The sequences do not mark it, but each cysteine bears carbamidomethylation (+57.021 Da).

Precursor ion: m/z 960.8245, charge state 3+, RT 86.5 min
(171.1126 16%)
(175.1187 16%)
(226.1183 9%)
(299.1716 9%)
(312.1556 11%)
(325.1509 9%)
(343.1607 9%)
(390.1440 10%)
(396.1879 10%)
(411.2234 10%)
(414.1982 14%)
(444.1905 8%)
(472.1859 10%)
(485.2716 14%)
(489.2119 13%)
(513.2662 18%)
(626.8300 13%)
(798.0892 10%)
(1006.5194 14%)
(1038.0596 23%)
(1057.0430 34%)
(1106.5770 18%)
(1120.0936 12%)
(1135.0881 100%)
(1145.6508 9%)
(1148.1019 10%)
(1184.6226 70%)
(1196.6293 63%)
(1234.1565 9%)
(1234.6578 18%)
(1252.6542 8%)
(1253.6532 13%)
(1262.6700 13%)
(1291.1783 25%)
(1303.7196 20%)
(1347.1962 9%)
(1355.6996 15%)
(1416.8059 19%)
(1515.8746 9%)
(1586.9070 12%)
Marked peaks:
y10: 1145.65
y12: 1303.72
y13: 1416.81
y14: 1515.87
y15: 1586.91
y20++: 1038.06
y22++: 1148.10
y23++: 1196.63
y24++: 1253.65
b5: 489.21
b3-H2O: 226.12
b5-NH3: 472.19
SGMN internal: 390.14
Matches: {"VSGMNPGYGATCVAVLSAALTILRESDK": "good"}
Modifications: only the fixed ones | Calculated monoisotopic mass: 2879.4521 Da | Mass error: -0.2 ppm | Matched intensity: 30% | Bonds covered: 9 of 27 | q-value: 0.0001 | Taxon: Drosophila melanogaster | Neutral mass: 2879.452 Da

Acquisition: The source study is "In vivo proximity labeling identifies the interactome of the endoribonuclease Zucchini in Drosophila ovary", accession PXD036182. The sample was prepared from Drosophila melanogaster. Conditions of this sample: material: ovary; genotype: transgenic Zucchini-TurboID; treatment: bait: Zucchini-TurboID; extract: streptavidin-enriched biotinylated peptides. The peptides result from digestion with trypsin. Peptides were fragmented with HCD and the spectra were recorded on Orbitrap Eclipse.